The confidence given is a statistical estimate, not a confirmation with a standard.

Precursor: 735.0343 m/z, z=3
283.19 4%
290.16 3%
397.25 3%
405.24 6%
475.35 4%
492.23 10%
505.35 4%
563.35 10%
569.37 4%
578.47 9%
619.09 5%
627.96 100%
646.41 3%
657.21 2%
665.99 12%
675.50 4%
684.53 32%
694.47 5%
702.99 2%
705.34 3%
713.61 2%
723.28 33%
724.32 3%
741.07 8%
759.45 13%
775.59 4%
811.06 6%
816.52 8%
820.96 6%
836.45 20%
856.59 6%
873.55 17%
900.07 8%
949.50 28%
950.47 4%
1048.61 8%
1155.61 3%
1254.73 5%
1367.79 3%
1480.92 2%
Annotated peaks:
y2 290.16
y3 405.24
y4 492.23
b9-H2O++ 505.35
y5 563.35
b10-H2O++ 569.37
b10++ 578.47
b11-H2O++ 619.09
b11++ 627.96
b4 646.41
y12++ 665.99
b12-H2O++ 675.50
b12++ 684.53
y13++ 694.47
y6-H2O 705.34
y6 723.28
y6 M+1 724.32
b13++ 741.07
b5 759.45
b6 816.52
b14++ 820.96
y7 836.45
b7 873.55
b16++ 900.07
y8 949.50
y8 M+1 950.47
y9 1048.61
b10 1155.61
b11 1254.73
b12 1367.79
b13 1480.92
Interpretation: (tmt)-ESEALGGPGQVLIC(cam)ASDDR [confident]
Modified residues: a TMT 6/10/11-plex tag on the N-terminus and carbamidomethylation on C14
Theoretical neutral mass: 2202.0790 Da
Precursor error: +1.0 ppm
Taxon: Homo sapiens
Precursor neutral mass: 2202.081 Da
Order not fixed by the main ion series: E1-A4, P8-Q10, D18-R19

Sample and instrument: Sample origin: Homo sapiens. The sample: run type: fraction series; strain: Jurkat; material: cells; health: T-cell acute lymphoblastic leukemia cell line; time: 4 hours; tmt channels: vehicle (DMSO) x3, ALV1 1 µM, ALV2 1 µM; fraction: 22. The proteins underwent trypsin digestion. For these measurements the instrument was Orbitrap Fusion Lumos and fragmentation was done by CID. MS2 resolution: low (0.5 m/z tolerance).